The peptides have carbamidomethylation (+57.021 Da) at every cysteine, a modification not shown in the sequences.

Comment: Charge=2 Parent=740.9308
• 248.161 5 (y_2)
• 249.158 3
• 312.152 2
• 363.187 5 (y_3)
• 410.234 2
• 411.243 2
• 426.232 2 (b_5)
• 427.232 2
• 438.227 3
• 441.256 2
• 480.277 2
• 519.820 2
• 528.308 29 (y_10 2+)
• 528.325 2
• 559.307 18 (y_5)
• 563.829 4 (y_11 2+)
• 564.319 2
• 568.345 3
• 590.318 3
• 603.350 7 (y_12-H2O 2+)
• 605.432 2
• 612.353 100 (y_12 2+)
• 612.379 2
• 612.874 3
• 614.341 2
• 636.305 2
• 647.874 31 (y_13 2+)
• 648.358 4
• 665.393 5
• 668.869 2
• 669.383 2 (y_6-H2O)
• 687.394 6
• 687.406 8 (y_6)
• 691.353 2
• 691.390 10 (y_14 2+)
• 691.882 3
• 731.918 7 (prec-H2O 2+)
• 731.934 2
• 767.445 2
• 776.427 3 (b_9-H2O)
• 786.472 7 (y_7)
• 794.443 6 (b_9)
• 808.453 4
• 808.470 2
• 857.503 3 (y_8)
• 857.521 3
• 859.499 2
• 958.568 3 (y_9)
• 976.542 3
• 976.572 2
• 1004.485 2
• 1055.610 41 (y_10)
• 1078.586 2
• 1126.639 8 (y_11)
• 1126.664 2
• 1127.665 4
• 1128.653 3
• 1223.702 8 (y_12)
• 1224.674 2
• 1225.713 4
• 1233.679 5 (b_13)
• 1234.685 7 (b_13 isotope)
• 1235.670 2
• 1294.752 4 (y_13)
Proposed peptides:
* VSAPAPTAVKPVDTK (0.90)
Calculated mass: 1479.8297 Da | Precursor mass error: +11.7 ppm | Matched intensity: 76% | Cleavages seen: 12 of 14 | Protein: Gelsolin-like domain-containing protein (NEF87_004609, A0ABY6HXS0) | Location: 152-166 | Measured neutral mass: 1479.847 Da | Residues whose order the peaks leave open: P11-V12, T14-K15

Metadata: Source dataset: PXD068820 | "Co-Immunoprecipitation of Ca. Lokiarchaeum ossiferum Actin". Species sampled: Candidatus Lokiarchaeum ossiferum. For digestion, trypsin was used. The data come from timsTOF HT.